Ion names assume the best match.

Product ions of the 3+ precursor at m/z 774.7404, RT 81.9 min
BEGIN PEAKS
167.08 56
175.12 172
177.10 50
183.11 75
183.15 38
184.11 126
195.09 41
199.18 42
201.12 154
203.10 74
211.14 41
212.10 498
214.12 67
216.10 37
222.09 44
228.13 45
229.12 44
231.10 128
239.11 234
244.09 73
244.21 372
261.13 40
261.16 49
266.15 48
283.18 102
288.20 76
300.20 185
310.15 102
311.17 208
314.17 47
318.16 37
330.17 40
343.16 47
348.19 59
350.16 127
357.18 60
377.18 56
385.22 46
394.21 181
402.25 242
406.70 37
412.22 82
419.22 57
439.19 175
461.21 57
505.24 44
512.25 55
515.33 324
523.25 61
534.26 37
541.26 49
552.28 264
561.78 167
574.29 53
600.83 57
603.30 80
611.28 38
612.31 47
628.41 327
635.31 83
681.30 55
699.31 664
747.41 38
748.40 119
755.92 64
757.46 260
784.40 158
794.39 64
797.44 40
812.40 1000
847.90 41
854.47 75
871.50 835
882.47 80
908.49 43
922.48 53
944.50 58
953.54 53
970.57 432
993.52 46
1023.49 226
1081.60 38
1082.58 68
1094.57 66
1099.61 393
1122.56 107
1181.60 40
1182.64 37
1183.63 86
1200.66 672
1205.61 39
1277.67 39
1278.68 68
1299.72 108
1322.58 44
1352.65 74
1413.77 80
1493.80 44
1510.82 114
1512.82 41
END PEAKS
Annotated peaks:
ion	m/z
y1	175.12
y2	288.20
y3	402.25
y4	515.33
y5	628.41
y6	757.46
y7	871.50
y8	970.57
y9	1099.61
y10	1200.66
y10²⁺	600.83
y11	1299.72
y12	1413.77
y13	1510.82
y13²⁺	755.92
b2	239.11
b3	310.15
b4	439.19
b5	552.28
b6	699.31
b6²⁺	350.16
b7	812.40
b7²⁺	406.70
b9	1023.49
b9²⁺	512.25
b10	1122.56
b10²⁺	561.78
b11²⁺	612.31
b12	1352.65
b15²⁺	847.90
y3-NH3	385.22
y7-NH3	854.47
y8-NH3	953.54
y9-H2O	1081.60
y9-NH3	1082.58
y10-H2O	1182.64
y10-NH3	1183.63
y13-NH3	1493.80
y13-NH3²⁺	747.41
b5-H2O	534.26
b6-CH4SO	635.31
b6-H2O	681.30
b7-CH4SO	748.40
b7-H2O	794.39
b11-H2O	1205.61
b11-H2O²⁺	603.30
a7	784.40
a10	1094.57
VT-H2O internal	183.11
IP-CO internal	183.15
PN-CO internal	184.11
VT internal	201.12
TE-CO internal	203.10
IP internal	211.14
PN internal	212.10
NV internal	214.12
NE-CO internal	216.10
IN internal	228.13
EV internal	229.12
TE internal	231.10
NE internal	244.09
IM(ox) internal	261.13
PNV internal	311.17
AEI internal	314.17
VTE internal	330.17
EVN internal	343.16
NEL internal	357.18
PNVT internal	412.22
AEIM(ox) internal	461.21
PNVTE internal	541.26
Potential peptides:
#1 THAEIM(ox)IPNVTEVNELINLR [very strong, 99%]
Theoretical neutral mass: 2321.2049 Da
Precursor error: -2.4 ppm
Matched intensity: 83%
Bonds covered: 18 of 19
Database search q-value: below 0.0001
Organism: Entamoeba histolytica
Neutral mass: 2321.199 Da
Stretches of unproven order: T1-H2

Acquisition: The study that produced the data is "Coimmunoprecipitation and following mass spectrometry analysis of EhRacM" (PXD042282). Taxon: Entamoeba histolytica HM-1:IMSS. The protease here was trypsin. Measured on Orbitrap Fusion Lumos.